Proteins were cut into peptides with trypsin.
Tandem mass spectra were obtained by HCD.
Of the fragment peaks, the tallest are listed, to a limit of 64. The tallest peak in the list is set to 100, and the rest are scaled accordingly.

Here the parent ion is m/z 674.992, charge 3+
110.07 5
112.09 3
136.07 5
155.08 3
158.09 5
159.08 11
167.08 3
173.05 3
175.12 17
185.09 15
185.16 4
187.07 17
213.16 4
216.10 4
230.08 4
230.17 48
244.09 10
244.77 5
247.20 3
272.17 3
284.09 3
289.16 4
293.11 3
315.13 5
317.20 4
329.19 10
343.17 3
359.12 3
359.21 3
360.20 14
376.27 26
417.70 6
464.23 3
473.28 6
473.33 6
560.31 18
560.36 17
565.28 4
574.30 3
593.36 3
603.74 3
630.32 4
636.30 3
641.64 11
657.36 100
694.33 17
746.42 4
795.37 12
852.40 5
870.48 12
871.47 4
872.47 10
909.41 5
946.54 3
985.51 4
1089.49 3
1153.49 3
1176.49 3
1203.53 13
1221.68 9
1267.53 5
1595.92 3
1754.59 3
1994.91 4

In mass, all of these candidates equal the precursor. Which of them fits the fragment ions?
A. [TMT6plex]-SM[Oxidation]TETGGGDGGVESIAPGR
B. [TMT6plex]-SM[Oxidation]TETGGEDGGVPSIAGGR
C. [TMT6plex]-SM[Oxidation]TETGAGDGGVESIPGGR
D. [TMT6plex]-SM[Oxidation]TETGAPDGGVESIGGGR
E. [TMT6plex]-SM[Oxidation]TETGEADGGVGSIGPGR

Answer: B, [TMT6plex]-SM[Oxidation]TETGGEDGGVPSIAGGR.

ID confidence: 0.99
Fragment annotation: 175.12 (y1) | 289.16 (y3) | 360.20 (y4) | 473.28 (y5) | 560.31 (y6) | 657.36 (y7) | 329.19 (y7²⁺) | 870.48 (y10) | 985.51 (y11) | 317.20 (b1) | 464.23 (b2) | 565.28 (b3) | 694.33 (b4) | 795.37 (b5) | 852.40 (b6) | 909.41 (b7) | 1153.49 (b9) | 1267.53 (b11) | 158.09 (y1-NH3) | 343.17 (y4-NH3) | 630.32 (b4-CH4SO) | 1089.49 (b9-CH4SO) | 1203.53 (b11-CH4SO) | 159.08 (TG internal) | 167.08 (PS-H2O internal) | 173.05 (DG internal) | 185.09 (PS internal) | 187.07 (GE internal) | 216.10 (TGG internal) | 230.08 (DGG internal) | 244.09 (GGE internal) | 359.12 (GGED internal) | 112.09 (R-NH3 immonium) | 230.17 (tag ion)